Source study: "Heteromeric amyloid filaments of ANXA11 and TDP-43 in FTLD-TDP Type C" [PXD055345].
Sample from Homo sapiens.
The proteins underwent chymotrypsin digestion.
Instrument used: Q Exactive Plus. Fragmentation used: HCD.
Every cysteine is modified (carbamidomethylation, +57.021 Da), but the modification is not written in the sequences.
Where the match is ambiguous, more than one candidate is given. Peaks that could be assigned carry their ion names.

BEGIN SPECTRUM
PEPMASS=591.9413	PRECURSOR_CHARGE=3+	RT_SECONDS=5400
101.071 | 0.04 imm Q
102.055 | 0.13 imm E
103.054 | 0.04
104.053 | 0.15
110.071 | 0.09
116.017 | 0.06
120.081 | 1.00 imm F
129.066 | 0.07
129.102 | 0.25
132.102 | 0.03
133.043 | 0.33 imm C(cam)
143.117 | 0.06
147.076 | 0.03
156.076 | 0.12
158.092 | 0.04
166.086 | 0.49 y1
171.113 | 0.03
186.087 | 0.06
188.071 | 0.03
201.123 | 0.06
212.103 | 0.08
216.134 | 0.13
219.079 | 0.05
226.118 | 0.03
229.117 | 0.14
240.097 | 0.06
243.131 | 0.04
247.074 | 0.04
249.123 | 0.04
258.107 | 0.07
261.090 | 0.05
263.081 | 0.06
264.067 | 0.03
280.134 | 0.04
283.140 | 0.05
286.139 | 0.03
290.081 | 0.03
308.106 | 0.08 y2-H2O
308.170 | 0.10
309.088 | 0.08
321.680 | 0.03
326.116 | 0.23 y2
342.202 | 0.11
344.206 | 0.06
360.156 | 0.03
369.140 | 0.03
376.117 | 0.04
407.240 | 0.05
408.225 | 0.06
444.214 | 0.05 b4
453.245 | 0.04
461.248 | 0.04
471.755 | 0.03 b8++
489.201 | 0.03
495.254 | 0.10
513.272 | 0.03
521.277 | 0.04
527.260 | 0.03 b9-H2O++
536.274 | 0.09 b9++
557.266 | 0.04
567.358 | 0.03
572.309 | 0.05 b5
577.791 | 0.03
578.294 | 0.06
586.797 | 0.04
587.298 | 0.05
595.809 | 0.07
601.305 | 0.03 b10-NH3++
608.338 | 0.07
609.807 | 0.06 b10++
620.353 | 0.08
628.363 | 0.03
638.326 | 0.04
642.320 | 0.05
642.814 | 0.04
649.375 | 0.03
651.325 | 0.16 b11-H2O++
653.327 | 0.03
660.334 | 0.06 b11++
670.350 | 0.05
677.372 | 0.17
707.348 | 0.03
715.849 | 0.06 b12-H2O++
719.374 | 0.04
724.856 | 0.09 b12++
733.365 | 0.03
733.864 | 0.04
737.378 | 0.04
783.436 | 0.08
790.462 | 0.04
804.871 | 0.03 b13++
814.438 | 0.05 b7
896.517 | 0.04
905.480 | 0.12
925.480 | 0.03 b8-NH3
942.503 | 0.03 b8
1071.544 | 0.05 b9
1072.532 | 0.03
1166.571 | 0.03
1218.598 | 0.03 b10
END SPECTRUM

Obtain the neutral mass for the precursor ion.
With 1.00728 as the proton mass, (m/z − 1.00728) × 3 = 1772.802 Da.

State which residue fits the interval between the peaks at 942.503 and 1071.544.
gap=129.041; residue=glutamate (E); residue mass=129.043

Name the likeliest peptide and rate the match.
DRATKLEQEFTECF (prob. 99%)
Likely co-fragmented peptide: LGHVGGVGIDMEISKNF (3+), giving b2 171.113, b3 308.170, b4 407.240, y3 408.225, y4 495.254, y5 608.338, b7 620.353, b8 677.372, y6 737.378, b10 905.480